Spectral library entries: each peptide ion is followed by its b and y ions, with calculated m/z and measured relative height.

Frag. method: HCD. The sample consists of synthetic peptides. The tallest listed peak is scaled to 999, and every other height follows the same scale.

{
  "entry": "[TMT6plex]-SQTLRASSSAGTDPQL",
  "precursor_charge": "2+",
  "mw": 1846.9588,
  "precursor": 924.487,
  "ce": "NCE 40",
  "masses": [746.384, 357.213, 1491.760, 546.308, 445.261, 638.346, 659.393, 317.202, 688.870, 260.160, 574.317, 609.836, 1376.733],
  "heights": [999, 200, 190, 160, 110, 110, 110, 90, 80, 70, 70, 50, 20],
  "ion": ["b13++", "y3", "b13", "b3", "b2", "b11++", "b4", "b1", "b12++", "y2", "b9++", "b10++", "b12"]
}

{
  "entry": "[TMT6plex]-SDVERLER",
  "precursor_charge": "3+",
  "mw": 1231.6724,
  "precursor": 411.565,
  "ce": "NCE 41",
  "masses": [432.229, 175.119, 401.233, 417.246, 531.298, 317.202, 660.340, 304.162, 287.177, 408.724, 351.698, 458.746],
  "heights": [999, 380, 240, 220, 170, 140, 120, 110, 80, 80, 30, 20],
  "ion": ["b2", "y1", "y6++", "y3", "b3", "b1", "b4", "y2", "y4++", "b5++", "y5++", "y7++"]
}

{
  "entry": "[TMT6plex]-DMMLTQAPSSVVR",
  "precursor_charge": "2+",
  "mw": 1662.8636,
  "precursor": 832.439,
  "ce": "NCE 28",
  "masses": [345.197, 1020.506, 175.119, 607.278, 720.362, 1319.681, 644.373, 944.516, 476.238, 715.410, 949.468, 1057.600, 821.410, 843.468, 1188.641, 274.187, 1489.759, 1390.691, 460.288, 373.256],
  "heights": [999, 609, 589, 509, 509, 500, 480, 470, 380, 380, 380, 330, 310, 280, 230, 110, 100, 70, 50, 30],
  "ion": ["b1", "b7", "y1", "b3", "b4", "y12", "y6", "y9", "b2", "y7", "b6", "y10", "b5", "y8", "y11", "y2", "b12", "b11", "y4", "y3"]
}

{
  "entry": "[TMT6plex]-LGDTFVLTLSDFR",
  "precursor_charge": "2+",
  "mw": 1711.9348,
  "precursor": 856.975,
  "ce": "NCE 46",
  "masses": [322.187, 515.303, 175.119, 763.419, 616.350, 862.487, 343.254, 400.276, 975.571, 1198.647, 437.214, 524.246, 637.330, 738.378, 851.462, 950.531, 1097.599],
  "heights": [999, 460, 400, 350, 280, 160, 120, 60, 30, 30, 20, 20, 20, 20, 20, 10, 10],
  "ion": ["y2", "b3", "y1", "b5", "b4", "b6", "b1", "b2", "b7", "y10", "y3", "y4", "y5", "y6", "y7", "y8", "y9"]
}